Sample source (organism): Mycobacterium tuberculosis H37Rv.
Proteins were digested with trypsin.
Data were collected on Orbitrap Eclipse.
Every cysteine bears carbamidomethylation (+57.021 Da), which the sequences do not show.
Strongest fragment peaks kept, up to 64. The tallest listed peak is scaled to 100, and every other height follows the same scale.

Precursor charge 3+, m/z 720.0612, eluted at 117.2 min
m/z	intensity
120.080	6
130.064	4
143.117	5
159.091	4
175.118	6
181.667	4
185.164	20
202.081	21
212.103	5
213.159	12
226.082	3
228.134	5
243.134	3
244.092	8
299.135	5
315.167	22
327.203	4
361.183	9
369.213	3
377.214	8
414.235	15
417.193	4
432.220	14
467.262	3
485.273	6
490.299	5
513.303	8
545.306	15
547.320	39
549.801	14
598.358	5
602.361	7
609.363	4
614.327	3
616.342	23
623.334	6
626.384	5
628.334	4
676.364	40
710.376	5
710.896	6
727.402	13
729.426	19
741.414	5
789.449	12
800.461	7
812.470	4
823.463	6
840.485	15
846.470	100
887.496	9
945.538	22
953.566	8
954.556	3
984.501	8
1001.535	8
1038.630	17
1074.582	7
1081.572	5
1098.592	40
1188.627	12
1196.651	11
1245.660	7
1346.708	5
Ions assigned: 175.118 = y1 +R, 361.183 = y3 +GE, 432.220 = y4 +A, 545.306 = y5 +I, 616.342 = y6 +A, 729.426 = y7 +L, 800.461 = y8 +A, 887.496 = y9 +S, 1001.535 = y10 +N, 1098.592 = y11 +P, 549.801 = y11^2, 1245.660 = y12 +F, 623.334 = y12^2, 1346.708 = y13 +T, 202.081 = b2 +SN, 315.167 = b3 +L, 414.235 = b4 +V, 513.303 = b5 +V, 626.384 = b6 +L, 812.470 = b7 +W, 1081.572 = y11-NH3, 614.327 = y12-H2O^2, 609.363 = b6-NH3, 299.135 = internal-PNS, 327.203 = internal-NLV, 120.080 = immonium F, 159.091 = immonium W
Leading candidate: SNLVVLWTFPNSALAIAGER (0.99)
Modifications: none | Precursor mass error: +1.6 ppm | Share of listed intensity explained: 39% | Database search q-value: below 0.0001 | Protein's organism: Mycobacterium tuberculosis | Observed mass: 2157.162 Da